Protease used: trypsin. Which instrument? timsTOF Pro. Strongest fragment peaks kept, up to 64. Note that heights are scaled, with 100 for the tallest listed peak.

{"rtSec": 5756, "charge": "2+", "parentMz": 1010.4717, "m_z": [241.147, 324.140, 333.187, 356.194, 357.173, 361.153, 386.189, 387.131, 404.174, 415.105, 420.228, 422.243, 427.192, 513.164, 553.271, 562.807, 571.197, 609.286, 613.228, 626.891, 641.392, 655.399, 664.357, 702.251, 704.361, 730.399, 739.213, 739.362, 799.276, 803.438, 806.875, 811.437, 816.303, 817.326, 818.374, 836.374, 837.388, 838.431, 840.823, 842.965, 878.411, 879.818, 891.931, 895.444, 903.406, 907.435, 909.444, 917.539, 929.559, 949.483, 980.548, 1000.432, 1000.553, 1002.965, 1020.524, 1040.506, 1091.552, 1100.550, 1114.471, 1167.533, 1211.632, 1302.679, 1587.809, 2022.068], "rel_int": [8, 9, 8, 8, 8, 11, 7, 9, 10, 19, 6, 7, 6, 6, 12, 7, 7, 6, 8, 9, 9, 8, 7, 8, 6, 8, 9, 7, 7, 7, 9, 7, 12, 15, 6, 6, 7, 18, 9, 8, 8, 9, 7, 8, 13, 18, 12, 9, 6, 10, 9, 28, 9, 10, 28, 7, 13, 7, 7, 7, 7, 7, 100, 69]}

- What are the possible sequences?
  1. DDDSPTANIAIAVEGMSWK	0.99

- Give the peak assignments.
  333.187	y(2)+
415.105	b(4)-H2O+
420.228	y(3)+
702.251	b(7)+
799.276	b(8)-NH3+
816.303	b(8)+
818.374	y(7)-H2O+
895.444	y(17)++
907.435	y(8)+
1000.432	b(10)+
1020.524	y(9)+
1091.552	y(10)+
1167.533	b(12)-NH3+
1587.809	y(15)+